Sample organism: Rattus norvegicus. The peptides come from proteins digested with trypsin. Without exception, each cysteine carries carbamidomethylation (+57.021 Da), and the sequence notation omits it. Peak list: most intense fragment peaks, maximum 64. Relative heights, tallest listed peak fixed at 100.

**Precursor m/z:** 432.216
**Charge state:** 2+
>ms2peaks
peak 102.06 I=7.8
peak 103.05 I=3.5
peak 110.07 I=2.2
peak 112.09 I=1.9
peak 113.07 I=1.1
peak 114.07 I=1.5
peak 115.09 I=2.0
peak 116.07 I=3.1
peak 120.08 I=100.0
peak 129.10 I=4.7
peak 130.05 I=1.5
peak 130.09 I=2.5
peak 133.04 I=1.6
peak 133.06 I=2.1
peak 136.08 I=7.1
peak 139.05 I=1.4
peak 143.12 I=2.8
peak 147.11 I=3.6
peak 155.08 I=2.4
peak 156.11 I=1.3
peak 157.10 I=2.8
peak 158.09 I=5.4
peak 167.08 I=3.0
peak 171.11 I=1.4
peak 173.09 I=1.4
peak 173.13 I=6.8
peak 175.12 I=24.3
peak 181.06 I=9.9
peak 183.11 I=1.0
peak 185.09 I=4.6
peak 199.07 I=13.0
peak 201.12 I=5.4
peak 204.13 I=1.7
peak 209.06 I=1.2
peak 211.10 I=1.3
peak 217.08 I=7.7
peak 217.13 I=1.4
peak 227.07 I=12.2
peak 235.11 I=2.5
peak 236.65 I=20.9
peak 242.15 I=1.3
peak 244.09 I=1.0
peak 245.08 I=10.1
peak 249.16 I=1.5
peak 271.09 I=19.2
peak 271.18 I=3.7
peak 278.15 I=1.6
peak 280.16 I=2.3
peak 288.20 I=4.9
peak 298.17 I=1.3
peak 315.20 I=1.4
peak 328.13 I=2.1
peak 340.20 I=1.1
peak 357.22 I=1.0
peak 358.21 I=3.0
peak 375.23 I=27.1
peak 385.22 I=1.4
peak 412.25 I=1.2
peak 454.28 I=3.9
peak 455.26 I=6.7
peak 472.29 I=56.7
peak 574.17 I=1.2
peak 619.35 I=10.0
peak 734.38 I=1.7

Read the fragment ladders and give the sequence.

The precursor at m/z 432.216 with charge 2+ has a neutral mass of 862.417 Da.

y ladder, read from the C-terminal end, beginning with water plus a proton (19.018):
y1 175.12: +156.10 = R
y2 288.20: +113.08 = L/I
y3 375.23: +87.03 = S
y4 472.29: +97.06 = P
y5 619.35: +147.06 = F
y6 734.38: +115.03 = D
Remainder from the last y ion to MH+: 129.04 = E

EDFPSLR, calculated mass 862.418 Da, is the peptide that was matched. Caveat: nothing in these steps tells L from I.

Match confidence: near certain
Identified fragments:
mz,ion
175.12,y1
288.20,y2
375.23,y3
472.29,y4
236.65,y4(2+)
619.35,y5
734.38,y6
245.08,b2
158.09,y1-NH3
271.18,y2-NH3
357.22,y3-H2O
358.21,y3-NH3
454.28,y4-H2O
455.26,y4-NH3
227.07,b2-H2O
102.06,a1
217.08,a2
157.10,internal-PS-CO
167.08,internal-PS-H2O
173.13,internal-SL-CO
183.11,internal-SL-H2O
185.09,internal-PS
201.12,internal-SL
280.16,internal-PSL-H2O
298.17,internal-PSL
112.09,immonium R-NH3
120.08,immonium F